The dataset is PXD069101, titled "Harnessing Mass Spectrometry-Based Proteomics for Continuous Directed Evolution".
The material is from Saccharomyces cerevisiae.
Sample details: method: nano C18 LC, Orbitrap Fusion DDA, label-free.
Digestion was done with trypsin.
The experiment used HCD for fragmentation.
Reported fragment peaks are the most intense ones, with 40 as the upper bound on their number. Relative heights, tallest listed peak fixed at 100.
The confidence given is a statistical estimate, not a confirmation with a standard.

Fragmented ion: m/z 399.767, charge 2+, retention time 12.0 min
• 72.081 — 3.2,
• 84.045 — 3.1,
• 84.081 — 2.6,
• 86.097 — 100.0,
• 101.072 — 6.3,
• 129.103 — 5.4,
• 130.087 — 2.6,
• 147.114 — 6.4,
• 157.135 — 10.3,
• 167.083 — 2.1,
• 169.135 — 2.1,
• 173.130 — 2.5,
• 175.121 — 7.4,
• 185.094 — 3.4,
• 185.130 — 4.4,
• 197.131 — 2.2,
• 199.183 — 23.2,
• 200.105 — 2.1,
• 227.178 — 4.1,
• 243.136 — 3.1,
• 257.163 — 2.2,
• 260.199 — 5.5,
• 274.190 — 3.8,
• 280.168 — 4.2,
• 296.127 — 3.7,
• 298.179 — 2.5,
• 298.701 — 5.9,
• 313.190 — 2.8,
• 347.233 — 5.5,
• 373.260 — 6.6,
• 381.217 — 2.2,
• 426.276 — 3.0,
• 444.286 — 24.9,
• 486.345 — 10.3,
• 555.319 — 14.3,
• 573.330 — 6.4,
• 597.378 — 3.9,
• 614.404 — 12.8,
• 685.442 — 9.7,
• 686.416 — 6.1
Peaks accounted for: Imm-V = 72.081 | Imm-Q-17 = 84.045 | Imm-L/I = 86.097 | Imm-Q = 101.072 | a2 = 157.135 | y1 = 175.121 | b2 = 185.130 | internal-AQ = 200.105 | y2-17 = 257.163 | y2 = 274.190 | b3 = 313.190 | y3 = 373.260 | b4 = 426.276 | y4 = 486.345 | y5-17 = 597.378 | y5 = 614.404 | y6 = 685.442
Candidate: LAQLVVR
Confidence in the match: 99%
Molecular formula: C36H67N11O9 | Cleavages seen: 6 of 6 | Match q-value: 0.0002